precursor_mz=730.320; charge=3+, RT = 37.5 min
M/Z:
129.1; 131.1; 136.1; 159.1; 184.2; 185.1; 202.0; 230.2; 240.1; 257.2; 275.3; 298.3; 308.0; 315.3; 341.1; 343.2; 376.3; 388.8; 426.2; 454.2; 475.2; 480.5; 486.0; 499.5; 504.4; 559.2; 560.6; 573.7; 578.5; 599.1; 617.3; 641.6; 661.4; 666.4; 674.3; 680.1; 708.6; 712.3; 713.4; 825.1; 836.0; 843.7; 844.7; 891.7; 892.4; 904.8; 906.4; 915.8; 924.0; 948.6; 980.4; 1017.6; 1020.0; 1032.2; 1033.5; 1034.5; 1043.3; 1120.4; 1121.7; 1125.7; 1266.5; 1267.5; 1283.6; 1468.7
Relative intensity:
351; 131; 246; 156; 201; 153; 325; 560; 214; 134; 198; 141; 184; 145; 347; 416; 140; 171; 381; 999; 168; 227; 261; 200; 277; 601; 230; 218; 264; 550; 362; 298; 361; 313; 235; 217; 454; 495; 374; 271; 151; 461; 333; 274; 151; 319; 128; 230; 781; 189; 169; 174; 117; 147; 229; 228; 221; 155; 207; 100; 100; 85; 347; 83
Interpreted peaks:
mz,ion
275.3,y2
661.4,y6
388.8,y7²⁺
1033.5,y9
560.6,y10²⁺
1283.6,y11
1468.7,y13
843.7,y15²⁺
924.0,y16²⁺
980.4,y17²⁺
230.2,b2
343.2,b3
906.4,b8
129.1,y1-H2O
257.2,y2-H2O
892.4,b16-H2O²⁺
202.0,a2
315.3,a3
475.2,a4 or y4
136.1,imm Y
Potential peptides:
1) NDLC(+57.02)M(+15.99)AGQYSEQDGESLKK: 99%
Modified residues: carbamidomethylation on C4 and oxidation on M5 | Formula: C88H141N25O36S2 | Calculated monoisotopic mass: 2187.9412 Da | Bond coverage: 10 of 18 | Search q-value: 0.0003 | Source protein: Sodium/potassium-transporting ATPase subunit beta (atp1b3a, Q8QHI1) | Neutral mass: 2187.938 Da | Order not fixed by the main ion series: N1-D2, M5-A6, G7-Q8, E11-Q12, G14-L17

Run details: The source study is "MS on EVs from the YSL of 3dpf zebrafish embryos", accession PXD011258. The sample was prepared from Danio rerio. Sample details: material: extracellular vesicles. Proteins were cut into peptides with trypsin. Recorded with HCD fragmentation (instrument: LTQ Orbitrap). The fragment scans are low resolution (about ±0.5 m/z).